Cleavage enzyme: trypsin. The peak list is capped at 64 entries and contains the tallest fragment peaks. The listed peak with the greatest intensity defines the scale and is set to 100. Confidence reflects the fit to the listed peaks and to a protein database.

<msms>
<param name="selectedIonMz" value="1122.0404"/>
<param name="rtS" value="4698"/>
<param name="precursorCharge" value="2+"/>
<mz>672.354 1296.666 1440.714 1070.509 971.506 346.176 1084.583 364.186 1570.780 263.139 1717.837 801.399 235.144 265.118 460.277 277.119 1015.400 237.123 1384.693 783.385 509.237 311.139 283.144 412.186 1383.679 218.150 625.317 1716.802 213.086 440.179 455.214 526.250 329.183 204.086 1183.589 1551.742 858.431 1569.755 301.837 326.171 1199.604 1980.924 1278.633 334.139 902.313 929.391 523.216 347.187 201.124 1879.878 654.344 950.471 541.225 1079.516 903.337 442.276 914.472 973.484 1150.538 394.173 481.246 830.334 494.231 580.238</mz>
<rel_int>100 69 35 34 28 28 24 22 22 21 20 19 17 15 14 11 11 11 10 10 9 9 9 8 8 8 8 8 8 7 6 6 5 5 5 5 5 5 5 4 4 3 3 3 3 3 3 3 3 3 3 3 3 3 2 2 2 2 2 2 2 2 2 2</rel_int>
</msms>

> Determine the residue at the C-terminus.
Lysine [K].

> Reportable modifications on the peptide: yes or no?
No, there is none to report.

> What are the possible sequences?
{"YVTYFEGSPDLGLEPDLEAK": "secure"}

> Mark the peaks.
672.354 → y6
1296.666 → y12
1440.714 → y14
971.506 → y9
346.176 → b3-H2O
1084.583 → y10
364.186 → b3
263.139 → b2
801.399 → y7
235.144 → a2
265.118 → int TY
460.277 → y4
277.119 → int FE
237.123 → int TY-CO
1384.693 → y13 isotope
783.385 → y7-H2O
509.237 → b4-H2O
311.139 → int YF
283.144 → int YF-CO
412.186 → int TYF
1383.679 → y13
218.150 → y2
625.317 → int PDLGLE
1716.802 → y16
213.086 → int PD
440.179 → int YFE
455.214 → int LEPD
526.250 → int PDLEA
329.183 → y3-H2O
1551.742 → y15-H2O
1569.755 → y15
326.171 → int PDL
1199.604 → y11
1980.924 → y18
1278.633 → y12-H2O
334.139 → int FEG
929.391 → b8-H2O
347.187 → y3
201.124 → y2-NH3
1879.878 → y17
654.344 → y6-H2O
541.225 → int TYFE
914.472 → y8
394.173 → int TYF-H2O

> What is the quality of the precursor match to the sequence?
Using the theoretical m/z of 1122.0413, one obtains an error of -0.8 ppm.

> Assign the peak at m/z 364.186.
m/z 364.186: b3, the first 3 residues (YVT), charge 1+.

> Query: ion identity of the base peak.
m/z 672.354 represents y6, namely the last 6 residues (PDLEAK), charge 1+.